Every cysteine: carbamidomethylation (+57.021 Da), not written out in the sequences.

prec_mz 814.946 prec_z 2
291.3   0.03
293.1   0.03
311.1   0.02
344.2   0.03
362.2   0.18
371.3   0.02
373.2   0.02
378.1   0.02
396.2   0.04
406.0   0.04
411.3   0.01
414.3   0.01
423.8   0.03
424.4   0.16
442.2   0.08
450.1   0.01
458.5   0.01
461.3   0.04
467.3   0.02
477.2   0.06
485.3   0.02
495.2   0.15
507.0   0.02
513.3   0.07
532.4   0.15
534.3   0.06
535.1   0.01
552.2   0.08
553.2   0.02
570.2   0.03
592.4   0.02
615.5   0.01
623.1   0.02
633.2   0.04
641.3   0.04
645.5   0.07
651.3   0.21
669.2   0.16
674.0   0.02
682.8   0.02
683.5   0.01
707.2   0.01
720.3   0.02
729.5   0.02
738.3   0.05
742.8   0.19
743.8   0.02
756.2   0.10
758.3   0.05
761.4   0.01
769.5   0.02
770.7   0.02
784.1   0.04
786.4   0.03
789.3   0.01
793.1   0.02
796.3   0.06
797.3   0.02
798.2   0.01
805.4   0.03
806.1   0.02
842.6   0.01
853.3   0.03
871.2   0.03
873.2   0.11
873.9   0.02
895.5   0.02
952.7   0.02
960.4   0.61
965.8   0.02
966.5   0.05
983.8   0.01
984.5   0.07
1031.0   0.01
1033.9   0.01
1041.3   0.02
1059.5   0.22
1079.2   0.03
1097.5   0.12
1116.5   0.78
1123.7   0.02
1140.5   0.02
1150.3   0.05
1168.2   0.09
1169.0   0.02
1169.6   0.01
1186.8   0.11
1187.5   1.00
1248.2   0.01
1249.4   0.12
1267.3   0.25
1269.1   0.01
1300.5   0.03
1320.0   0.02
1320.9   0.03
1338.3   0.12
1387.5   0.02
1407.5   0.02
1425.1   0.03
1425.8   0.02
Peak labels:
y4: 362.2
y5 +V: 461.3
y6 +A: 532.4
y7 +I: 645.5
y8 +I: 758.3
y9 +D: 873.2
y10 +S: 960.4
y11 +V: 1059.5
y12 +G: 1116.5
y13 +A: 1187.5
y16(2+) +PSI: 742.8
b5: 442.2
b6 +A: 513.3
b7 +G: 570.2
b8 +V: 669.2
b9 +S: 756.2
b10 +D: 871.2
b11 +I: 984.5
b12 +I: 1097.5
b13 +A: 1168.2
b14 +V: 1267.3
y4-H2O: 344.2
y11-H2O: 1041.3
b4-H2O: 311.1
b6-H2O: 495.2
b7-H2O: 552.2
b9-H2O: 738.3
b10-H2O: 853.3
b11-H2O: 966.5
b14-H2O: 1249.4
a8: 641.3
b8-H2O or y14(2+): 651.3
b7-H2O iso1: 553.2
First choice: SGPSIAGVSDIIAVASGK, probability 99%
Modified residues: none
Calculated mass: 1627.8781 Da
Share of listed intensity explained: 74%
Measured neutral mass: 1627.877 Da
Stretches of unproven order: S1-G2, P3-I5, A15-K18

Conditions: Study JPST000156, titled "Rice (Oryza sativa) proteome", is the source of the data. Source species: Oryza sativa. Conditions of this sample: material: undifferentiated cultured cells; extract: tryptic digest; fraction: SCX fraction 2. Proteins were proteolysed with trypsin. For these measurements the instrument was LTQ Orbitrap. Expect fragment mass errors of up to 0.5 m/z.